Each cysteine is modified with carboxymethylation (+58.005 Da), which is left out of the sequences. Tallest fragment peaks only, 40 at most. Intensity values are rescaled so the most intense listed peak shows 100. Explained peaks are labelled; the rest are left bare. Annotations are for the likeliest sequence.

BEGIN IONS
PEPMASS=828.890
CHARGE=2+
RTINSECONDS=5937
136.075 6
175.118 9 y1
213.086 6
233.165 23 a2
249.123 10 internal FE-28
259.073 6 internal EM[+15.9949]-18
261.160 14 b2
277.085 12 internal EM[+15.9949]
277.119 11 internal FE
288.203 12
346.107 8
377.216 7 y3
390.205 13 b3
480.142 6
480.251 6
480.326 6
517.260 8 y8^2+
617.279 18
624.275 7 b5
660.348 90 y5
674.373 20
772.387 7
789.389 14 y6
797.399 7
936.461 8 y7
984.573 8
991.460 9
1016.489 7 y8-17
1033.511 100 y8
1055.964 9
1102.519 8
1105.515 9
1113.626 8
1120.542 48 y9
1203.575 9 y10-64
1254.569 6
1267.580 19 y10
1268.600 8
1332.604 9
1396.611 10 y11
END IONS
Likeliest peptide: LFEM[+15.9949]SPFEPWTTR
Estimated probability: 0.99
Not ruled out: none found
Modifications: oxidation on M4
Formula: C77H109N17O22S
Calculated monoisotopic mass: 1655.7654 Da
Share of listed intensity explained: 71%
Bond coverage: 9 of 12
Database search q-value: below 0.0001
Stretches of unproven order: L1-F2, P9-W10

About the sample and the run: The material is from Sus scrofa. Conditions of this sample: material: vocal fold; treatment: native (not decellularized). Peptides were produced with trypsin as the protease. Which instrument? Orbitrap Fusion.